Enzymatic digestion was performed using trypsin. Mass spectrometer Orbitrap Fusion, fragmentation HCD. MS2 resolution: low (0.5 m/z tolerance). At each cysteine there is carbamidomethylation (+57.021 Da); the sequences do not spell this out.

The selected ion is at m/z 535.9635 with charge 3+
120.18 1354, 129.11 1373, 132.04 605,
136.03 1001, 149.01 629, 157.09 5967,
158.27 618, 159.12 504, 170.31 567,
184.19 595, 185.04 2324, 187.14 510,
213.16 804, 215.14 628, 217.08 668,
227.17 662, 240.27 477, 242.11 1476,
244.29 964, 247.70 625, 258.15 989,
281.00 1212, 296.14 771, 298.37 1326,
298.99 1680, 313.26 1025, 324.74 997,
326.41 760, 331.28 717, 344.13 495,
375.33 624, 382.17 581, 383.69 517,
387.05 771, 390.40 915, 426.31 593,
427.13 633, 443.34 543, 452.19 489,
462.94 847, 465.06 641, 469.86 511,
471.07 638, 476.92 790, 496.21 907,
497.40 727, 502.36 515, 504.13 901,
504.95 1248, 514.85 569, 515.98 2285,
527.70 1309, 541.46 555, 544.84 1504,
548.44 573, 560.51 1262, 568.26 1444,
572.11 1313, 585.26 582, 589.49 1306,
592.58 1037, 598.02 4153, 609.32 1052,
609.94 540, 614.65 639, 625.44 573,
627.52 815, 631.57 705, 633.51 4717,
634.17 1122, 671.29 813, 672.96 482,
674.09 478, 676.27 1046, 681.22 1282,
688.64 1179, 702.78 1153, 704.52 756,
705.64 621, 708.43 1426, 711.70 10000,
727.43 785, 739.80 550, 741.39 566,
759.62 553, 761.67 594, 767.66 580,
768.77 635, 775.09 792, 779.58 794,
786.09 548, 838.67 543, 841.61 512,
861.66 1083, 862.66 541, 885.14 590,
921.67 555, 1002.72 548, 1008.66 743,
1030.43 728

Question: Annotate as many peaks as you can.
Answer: 560.51 y4 | 1008.66 y8 | 504.95 y8²⁺ | 598.02 y9²⁺ +W | 633.51 y10²⁺ +A | 711.70 y12²⁺ +GV | 185.04 b2 +AL | 242.11 b3 +G | 157.09 a2 or y1-H2O | 120.18 immonium F

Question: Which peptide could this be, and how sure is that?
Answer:
1. ALGVAWFSVDKEKR, 99%

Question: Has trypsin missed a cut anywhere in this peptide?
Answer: The number of missed sites is 2: after K11 and K13.

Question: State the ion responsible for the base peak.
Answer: At m/z 711.70 the ion is y12²⁺, which denotes the last 12 residues (GVAWFSVDKEKR), charge 2+.

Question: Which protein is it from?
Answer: Alpha-2-macroglobulin family protein (KEC54_08140, A0AAX3WL24), residues 981 to 994.